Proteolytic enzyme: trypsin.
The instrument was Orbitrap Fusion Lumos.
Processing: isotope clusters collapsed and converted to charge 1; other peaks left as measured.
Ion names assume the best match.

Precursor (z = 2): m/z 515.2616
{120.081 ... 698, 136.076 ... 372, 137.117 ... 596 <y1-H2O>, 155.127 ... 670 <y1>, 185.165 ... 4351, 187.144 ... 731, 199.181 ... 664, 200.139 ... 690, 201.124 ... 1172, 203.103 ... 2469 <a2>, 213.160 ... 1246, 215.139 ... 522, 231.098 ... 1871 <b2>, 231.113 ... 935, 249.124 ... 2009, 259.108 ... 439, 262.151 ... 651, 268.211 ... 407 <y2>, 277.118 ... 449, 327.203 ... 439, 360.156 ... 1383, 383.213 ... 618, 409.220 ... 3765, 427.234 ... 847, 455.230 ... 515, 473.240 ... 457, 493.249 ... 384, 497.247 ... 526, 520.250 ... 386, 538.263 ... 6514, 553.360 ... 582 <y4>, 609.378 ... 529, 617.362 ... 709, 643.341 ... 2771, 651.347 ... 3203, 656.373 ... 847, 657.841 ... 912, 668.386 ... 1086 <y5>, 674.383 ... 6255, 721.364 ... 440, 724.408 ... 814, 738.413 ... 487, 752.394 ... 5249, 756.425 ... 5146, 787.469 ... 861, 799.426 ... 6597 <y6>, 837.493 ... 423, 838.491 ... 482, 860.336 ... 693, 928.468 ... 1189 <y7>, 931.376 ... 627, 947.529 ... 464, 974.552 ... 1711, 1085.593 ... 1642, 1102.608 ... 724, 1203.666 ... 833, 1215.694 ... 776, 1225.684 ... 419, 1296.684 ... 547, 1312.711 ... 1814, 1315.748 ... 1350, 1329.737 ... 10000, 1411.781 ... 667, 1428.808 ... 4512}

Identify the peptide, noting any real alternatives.
TEMDWVLK[Label:13C(6)15N(2)]
Chance of being right: 95%
Likely also present: EFTLEFSR (2+, m/z 514.76): y2 262.151, b2 277.118, y3 409.220, y4 538.263, y5 651.347, y6 752.394